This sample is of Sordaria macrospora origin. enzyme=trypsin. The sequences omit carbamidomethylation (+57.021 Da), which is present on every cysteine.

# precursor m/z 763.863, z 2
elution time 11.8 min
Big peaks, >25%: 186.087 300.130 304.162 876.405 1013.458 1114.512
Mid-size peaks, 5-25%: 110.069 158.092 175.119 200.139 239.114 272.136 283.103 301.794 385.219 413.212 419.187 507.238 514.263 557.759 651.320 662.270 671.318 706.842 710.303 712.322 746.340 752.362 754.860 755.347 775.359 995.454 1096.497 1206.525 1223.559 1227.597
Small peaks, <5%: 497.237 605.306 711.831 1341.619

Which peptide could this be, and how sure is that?
  NANITHTINEDER - near certain

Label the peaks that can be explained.
| m/z | ion |
|---|---|
| 175.119 | y1 |
| 304.162 | y2 |
| 419.187 | y3 |
| 662.270 | y5 |
| 775.359 | y6 |
| 876.405 | y7 |
| 1013.458 | y8 |
| 507.238 | y8(2+) |
| 1114.512 | y9 |
| 557.759 | y9(2+) |
| 1227.597 | y10 |
| 1341.619 | y11 |
| 671.318 | y11(2+) |
| 706.842 | y12(2+) |
| 186.087 | b2 |
| 300.130 | b3 |
| 413.212 | b4 |
| 514.263 | b5 |
| 651.320 | b6 |
| 752.362 | b7 |
| 1223.559 | b11 |
| 995.454 | y8-H2O |
| 1096.497 | y9-H2O |
| 283.103 | b3-NH3 |
| 497.237 | b5-NH3 |
| 1206.525 | b11-NH3 |
| 158.092 | a2 |
| 272.136 | a3 |
| 385.219 | a4 |
| 754.860 | prec-H2O(2+) |
| 755.347 | prec-NH3(2+) |
| 239.114 | TH internal |
| 110.069 | H immonium |